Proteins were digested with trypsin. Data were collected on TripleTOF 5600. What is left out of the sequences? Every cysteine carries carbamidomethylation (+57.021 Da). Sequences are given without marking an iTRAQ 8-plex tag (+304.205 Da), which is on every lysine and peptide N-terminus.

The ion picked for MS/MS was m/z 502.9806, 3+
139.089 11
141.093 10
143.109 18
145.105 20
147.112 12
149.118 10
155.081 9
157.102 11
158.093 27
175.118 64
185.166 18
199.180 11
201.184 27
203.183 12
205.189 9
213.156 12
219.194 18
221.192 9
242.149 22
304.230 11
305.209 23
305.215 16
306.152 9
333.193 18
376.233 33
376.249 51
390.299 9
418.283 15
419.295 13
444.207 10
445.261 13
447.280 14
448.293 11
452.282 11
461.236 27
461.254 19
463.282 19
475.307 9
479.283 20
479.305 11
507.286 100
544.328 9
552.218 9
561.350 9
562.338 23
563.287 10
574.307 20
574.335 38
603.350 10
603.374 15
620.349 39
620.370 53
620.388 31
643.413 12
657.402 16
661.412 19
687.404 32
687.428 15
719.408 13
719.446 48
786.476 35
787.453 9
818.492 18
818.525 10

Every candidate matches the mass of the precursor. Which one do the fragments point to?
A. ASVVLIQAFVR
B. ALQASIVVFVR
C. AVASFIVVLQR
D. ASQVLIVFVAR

ASVVLIQAFVR, candidate A.

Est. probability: 95%
Explained peaks: y1+ 175.12 | y5+ 620.35 | b1+ 376.25 | b2+ 463.28 | b4+ 661.41 | y1-NH3+ 158.09 | b4-H2O+ 643.41